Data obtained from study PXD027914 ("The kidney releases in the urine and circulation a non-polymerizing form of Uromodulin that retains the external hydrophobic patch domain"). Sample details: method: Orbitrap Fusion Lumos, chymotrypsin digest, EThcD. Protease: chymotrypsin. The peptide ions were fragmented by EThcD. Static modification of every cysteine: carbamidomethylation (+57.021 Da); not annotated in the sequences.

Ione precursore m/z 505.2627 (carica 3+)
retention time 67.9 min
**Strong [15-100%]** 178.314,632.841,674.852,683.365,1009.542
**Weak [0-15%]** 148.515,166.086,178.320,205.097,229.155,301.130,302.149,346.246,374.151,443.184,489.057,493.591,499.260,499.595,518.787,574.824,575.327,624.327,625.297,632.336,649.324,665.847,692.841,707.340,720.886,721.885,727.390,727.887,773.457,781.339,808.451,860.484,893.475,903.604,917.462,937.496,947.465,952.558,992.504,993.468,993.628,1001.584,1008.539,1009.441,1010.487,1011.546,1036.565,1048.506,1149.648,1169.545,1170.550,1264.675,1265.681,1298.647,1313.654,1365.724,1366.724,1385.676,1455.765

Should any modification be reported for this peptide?
None to report.

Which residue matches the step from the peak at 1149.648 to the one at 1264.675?
For a gap of 115.027, the match is aspartate (D), with residue mass 115.027.

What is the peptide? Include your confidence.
{"LSKHMPPEVLDTF": 0.99}

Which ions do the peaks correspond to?
683.365 -> c12²⁺, 632.841 -> c11²⁺, 674.852 -> b12²⁺, 499.595 -> precursor-H2O³⁺ M+1, 499.260 -> precursor-H2O³⁺, 649.324 -> z11²⁺, 166.086 -> y1, 575.327 -> c10²⁺, 1149.648 -> c10, 1036.565 -> c9, 346.246 -> c3, 1298.647 -> z11+H, 937.496 -> c8, 1170.550 -> z10+H, 1169.545 -> z10, 1265.681 -> c11 M+1, 624.327 -> b11²⁺, 707.340 -> z6, 1264.675 -> c11, 692.841 -> z12²⁺, 808.451 -> c7, 518.787 -> c9²⁺, 1385.676 -> z12+H, 1365.724 -> c12, 917.462 -> y8, 665.847 -> b12-H2O²⁺, 1313.654 -> y11, 1048.506 -> y9